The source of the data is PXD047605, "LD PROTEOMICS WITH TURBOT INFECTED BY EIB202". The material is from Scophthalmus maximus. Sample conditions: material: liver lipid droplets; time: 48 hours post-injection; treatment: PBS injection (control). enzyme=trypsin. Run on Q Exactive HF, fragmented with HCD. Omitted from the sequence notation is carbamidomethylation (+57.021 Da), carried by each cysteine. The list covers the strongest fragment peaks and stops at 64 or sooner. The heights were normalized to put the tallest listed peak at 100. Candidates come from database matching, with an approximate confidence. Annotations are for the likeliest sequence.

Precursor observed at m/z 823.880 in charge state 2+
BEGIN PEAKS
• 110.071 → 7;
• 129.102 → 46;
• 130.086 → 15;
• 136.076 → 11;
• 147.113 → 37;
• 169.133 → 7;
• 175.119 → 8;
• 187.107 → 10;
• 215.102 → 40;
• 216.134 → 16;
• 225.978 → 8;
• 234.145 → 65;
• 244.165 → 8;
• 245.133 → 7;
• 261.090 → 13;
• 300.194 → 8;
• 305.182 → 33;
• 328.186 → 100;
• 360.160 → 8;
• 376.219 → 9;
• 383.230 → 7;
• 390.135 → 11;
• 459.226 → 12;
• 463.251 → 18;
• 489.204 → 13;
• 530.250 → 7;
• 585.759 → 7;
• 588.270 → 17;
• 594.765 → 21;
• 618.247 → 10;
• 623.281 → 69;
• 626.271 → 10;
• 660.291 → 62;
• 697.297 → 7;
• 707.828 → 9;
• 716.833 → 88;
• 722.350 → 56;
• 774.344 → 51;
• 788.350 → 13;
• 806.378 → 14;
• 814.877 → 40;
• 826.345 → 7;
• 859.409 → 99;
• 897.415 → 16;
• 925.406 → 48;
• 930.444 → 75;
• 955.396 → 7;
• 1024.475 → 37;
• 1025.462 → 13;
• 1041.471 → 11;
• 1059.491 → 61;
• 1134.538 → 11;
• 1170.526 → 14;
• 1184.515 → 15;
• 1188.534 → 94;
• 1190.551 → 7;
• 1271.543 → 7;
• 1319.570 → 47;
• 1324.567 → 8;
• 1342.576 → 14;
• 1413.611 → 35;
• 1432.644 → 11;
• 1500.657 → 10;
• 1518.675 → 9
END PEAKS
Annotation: {"y1": 147.113, "y2": 234.145, "y3": 305.182, "y4": 376.219, "y5": 463.251, "y6": 623.281, "y7": 722.350, "y8": 859.409, "y9": 930.444, "y10": 1059.491, "y10 2+": 530.250, "y11": 1188.534, "y11 2+": 594.765, "y12": 1319.570, "y12 2+": 660.291, "y13": 1432.644, "y13 2+": 716.833, "y14 2+": 774.344, "b2": 215.102, "b3": 328.186, "b4": 459.226, "b5": 588.270, "b7": 788.350, "b8": 925.406, "b9": 1024.475, "b10": 1184.515, "b11": 1271.543, "b12": 1342.576, "b13": 1413.611, "b14": 1500.657, "y1-H2O": 129.102, "y1-NH3": 130.086, "y2-H2O": 216.134, "y10-H2O": 1041.471, "y11-H2O": 1170.526, "y11-H2O 2+": 585.759, "y13-H2O 2+": 707.828, "b12-H2O": 1324.567, "a2": 187.107, "a3": 300.194, "a8": 897.415, "parent-H2O 2+": 814.877, "int. LM": 245.133, "int. ME": 261.090, "int. DLM": 360.160, "int. MEE": 390.135, "int. DLME": 489.204, "imm H": 110.071}
Top candidate: VDLMEEAHVCSAASK - 99%
Modifications: only the fixed ones; Chemical formula: C67H111N19O25S2; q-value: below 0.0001; Precursor neutral mass: 1645.745 Da